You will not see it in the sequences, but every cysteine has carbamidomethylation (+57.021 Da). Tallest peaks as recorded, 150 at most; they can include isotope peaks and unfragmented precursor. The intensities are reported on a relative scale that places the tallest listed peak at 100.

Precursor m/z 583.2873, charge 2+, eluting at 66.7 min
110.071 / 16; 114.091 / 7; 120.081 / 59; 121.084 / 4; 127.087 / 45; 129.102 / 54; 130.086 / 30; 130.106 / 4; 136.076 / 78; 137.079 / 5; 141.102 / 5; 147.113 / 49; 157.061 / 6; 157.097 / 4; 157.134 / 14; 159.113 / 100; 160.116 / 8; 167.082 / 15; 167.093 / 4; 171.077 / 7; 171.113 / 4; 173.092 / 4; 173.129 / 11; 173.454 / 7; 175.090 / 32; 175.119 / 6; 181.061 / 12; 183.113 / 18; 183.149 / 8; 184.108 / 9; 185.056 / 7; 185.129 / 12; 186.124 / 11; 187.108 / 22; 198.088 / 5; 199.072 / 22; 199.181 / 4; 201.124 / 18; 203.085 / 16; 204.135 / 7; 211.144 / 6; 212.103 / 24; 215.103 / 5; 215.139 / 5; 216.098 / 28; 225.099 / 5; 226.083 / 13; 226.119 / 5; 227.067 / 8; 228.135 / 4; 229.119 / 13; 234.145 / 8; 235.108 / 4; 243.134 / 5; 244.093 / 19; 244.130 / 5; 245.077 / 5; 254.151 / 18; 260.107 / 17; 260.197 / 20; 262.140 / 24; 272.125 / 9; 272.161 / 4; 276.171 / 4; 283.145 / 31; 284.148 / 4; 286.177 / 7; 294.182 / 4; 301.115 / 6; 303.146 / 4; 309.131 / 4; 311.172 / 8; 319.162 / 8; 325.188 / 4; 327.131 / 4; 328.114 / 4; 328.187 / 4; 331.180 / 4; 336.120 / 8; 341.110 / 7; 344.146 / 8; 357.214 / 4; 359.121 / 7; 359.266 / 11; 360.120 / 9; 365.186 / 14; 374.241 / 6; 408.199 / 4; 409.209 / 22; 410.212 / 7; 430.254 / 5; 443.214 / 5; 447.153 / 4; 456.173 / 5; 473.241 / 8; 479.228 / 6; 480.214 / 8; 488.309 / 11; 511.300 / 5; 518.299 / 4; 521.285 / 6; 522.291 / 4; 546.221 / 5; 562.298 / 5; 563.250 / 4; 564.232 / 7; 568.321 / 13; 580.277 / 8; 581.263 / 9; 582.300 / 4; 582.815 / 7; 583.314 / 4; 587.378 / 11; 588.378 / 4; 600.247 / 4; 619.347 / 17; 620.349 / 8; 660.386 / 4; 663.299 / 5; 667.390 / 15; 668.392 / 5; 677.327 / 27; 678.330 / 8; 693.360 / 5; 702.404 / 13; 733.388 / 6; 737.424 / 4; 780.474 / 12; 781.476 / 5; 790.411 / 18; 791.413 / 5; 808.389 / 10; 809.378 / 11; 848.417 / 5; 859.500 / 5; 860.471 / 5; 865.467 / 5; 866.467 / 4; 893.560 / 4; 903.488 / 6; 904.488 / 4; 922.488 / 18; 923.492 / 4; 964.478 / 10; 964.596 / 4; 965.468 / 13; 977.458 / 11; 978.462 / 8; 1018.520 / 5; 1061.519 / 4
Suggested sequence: NEGYDVEVLK (90%)
Modifications: none | Chemical formula: C51H80N12O19 | Monoisotopic mass: 1164.5663 Da | Share of listed intensity explained: 26% | Backbone bonds with an ion: 8 of 9 | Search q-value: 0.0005 | Source protein: 2-hydroxyglutaryl-CoA dehydratase (HMPREF0397_0892, D5RCF7) | Protein positions: 26-35 | Species: Fusobacterium nucleatum | Precursor neutral mass: 1164.560 Da
Ion assignments: y1-H2O at 129.102, y1-NH3 at 130.086, y1-H2O isotope at 130.106, imm Y at 136.076, imm Y isotope at 137.079, y1 at 147.113, a2 at 216.098, b2-H2O at 226.083, b2-NH3 at 227.067, b2 at 244.093, y2 at 260.197, b3 at 301.115, int. VEV at 328.187, int. GYD at 336.120, int. DVE at 344.146, y3 at 359.266, int. DVEV at 443.214, b4-NH3 at 447.153, y4 at 488.309, y5 at 587.378, y5 isotope at 588.378, y6 at 702.404, y7 at 865.467, y7 isotope at 866.467, y8 at 922.488, y8 isotope at 923.492
Looks chimeric with: AMGVDITNMSK (2+, m/z 583.78): b2 at 203.085, y2 at 234.145, b3 at 260.107, y3 at 365.186, y4 at 479.228, y5 at 580.277, y6 at 693.360, y7 at 808.389, y9 at 964.478

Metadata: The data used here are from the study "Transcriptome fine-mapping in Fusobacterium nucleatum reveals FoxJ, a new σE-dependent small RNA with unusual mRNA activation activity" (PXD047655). The material is from Fusobacterium nucleatum subsp. nucleatum ATCC 23726. Experimental condition: strain: ATCC 23726; material: cells; genome: NZ_CP028109.1. Enzymatic digestion was performed using trypsin. Note that the data were acquired on Orbitrap Fusion with HCD fragmentation.